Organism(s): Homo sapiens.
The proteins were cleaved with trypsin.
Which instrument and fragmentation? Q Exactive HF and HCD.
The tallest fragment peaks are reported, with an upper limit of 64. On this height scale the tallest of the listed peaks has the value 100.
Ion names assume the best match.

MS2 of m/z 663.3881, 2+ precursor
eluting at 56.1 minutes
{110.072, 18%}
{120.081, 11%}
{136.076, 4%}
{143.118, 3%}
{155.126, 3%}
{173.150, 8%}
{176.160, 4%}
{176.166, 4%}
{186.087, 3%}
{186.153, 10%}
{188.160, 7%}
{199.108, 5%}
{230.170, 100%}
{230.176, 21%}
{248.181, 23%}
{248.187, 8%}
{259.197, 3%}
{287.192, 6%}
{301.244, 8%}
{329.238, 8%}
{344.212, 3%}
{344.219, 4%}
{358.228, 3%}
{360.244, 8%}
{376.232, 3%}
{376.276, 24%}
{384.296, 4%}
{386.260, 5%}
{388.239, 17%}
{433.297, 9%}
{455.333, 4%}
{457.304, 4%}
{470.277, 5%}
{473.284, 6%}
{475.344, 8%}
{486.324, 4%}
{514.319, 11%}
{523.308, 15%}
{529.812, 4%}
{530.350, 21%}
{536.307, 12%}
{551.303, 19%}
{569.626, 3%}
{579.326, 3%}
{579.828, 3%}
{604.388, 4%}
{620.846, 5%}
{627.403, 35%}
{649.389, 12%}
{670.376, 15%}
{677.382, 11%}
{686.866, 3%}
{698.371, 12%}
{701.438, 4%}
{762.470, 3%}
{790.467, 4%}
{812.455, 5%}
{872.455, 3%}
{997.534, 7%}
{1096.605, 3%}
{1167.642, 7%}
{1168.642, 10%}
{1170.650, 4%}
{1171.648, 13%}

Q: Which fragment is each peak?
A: Imm-Y (136.076), whole tag (230.170), a1 (301.244), b1 (329.238), y1 (376.276), b2 (386.260), a3 (486.324), b3 (514.319), y2 (536.307), y3 (649.389), b4 (677.382), a5 (762.470), b5 (790.467), y4 (812.455), y6 (997.534)

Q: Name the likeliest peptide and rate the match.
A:
- [+229.1629]-VGQYIC[+57.0215]K[+229.1629] [0.99]

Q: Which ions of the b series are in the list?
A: b1, b2, b3, b4 and b5.

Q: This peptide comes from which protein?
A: TM2 domain-containing protein 1 (TM2D1, Q9BX74), residues 53 to 59.

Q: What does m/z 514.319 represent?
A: Identity of m/z 514.319: b3 - the first 3 residues (VGQ), charge 1+.